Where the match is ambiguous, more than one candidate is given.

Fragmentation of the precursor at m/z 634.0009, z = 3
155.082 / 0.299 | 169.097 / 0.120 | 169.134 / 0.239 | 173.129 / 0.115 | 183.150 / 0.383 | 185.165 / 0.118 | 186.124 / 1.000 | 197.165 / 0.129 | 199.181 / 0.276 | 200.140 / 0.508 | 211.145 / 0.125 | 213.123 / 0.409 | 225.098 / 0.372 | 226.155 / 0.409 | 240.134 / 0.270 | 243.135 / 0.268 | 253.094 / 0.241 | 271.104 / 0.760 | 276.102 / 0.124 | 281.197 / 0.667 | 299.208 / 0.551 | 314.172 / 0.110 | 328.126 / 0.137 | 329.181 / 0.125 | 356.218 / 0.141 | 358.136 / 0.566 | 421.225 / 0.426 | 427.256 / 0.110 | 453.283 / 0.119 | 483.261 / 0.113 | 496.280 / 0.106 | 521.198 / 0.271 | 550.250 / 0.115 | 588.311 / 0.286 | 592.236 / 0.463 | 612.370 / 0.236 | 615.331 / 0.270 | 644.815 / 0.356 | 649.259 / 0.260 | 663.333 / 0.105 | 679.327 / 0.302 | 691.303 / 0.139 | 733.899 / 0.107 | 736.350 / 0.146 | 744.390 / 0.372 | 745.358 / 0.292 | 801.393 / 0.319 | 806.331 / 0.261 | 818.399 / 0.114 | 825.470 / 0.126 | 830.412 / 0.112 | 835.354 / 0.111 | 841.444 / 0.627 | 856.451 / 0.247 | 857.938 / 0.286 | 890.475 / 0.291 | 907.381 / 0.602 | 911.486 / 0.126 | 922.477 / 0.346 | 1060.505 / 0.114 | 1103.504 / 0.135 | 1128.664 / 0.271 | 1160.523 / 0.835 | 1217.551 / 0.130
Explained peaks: 271.104 y2 +HD | 358.136 y3 +S | 521.198 y4 +Y | 592.236 y5 +A | 691.303 y6 +V | 806.331 y7 +D | 907.381 y8 +T | 1103.504 y10 +PV | 1160.523 y11 +G | 644.815 y12++ +K | 801.393 y15++ +LEA | 857.938 y16++ +L | 186.124 b2 +GK | 299.208 b3 +L | 612.370 b6 +LEA | 253.094 y2-H2O | 169.097 b2-NH3 | 281.197 b3-H2O | 155.082 internal GP | 200.140 internal AK | 225.098 internal SH | 243.135 internal LE | 314.172 internal LEA | 329.181 internal EAK | 356.218 internal LLE | 427.256 internal LLEA
Best hit: GKLLEAKGPVTDVAYSHD
Certainty: 0.99
PTMs: none
Formula: C84H134N22O28
Precursor error: +3.7 ppm
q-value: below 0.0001
Species: Mus musculus
Order not fixed by the main ion series: G1-K2, L4-A6, P9-V10, H17-D18

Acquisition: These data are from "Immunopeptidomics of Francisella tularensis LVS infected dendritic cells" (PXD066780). Keep in mind that nobody digested this sample with a protease before measuring it. Data acquired on Q Exactive.